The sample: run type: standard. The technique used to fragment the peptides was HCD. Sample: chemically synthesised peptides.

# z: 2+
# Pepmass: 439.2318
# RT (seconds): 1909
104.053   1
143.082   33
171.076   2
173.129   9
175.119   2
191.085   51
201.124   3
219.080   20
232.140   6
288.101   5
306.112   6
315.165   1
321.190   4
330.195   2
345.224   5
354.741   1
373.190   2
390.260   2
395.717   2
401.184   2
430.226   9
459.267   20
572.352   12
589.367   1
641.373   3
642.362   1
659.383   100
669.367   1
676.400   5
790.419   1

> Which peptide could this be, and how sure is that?
SMSLNIGR
Reliability: 0.99
Competing matches: -

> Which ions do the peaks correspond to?
175.119,y1
232.140,y2
345.224,y3
459.267,y4
572.352,y5
659.383,y6
330.195,y6(2+)
790.419,y7
395.717,y7(2+)
219.080,b2
306.112,b3
641.373,y6-H2O
642.362,y6-NH3
321.190,y6-H2O(2+)
288.101,b3-H2O
401.184,b4-H2O
191.085,a2
430.226,parent-H2O(2+)
173.129,SL-CO internal
201.124,SL internal
315.165,SLN internal
104.053,M immonium

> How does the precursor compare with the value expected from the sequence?
Theoretical m/z 439.2316; mass error +0.4 ppm.

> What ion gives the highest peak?
The peak at m/z 659.383 belongs to y6, i.e. the last 6 residues (SLNIGR), charge 1+.

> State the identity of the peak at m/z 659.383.
m/z 659.383 = y6; the last 6 residues (SLNIGR), charge 1+.

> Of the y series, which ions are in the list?
y1, y2, y3, y4, y5, y6 and y7.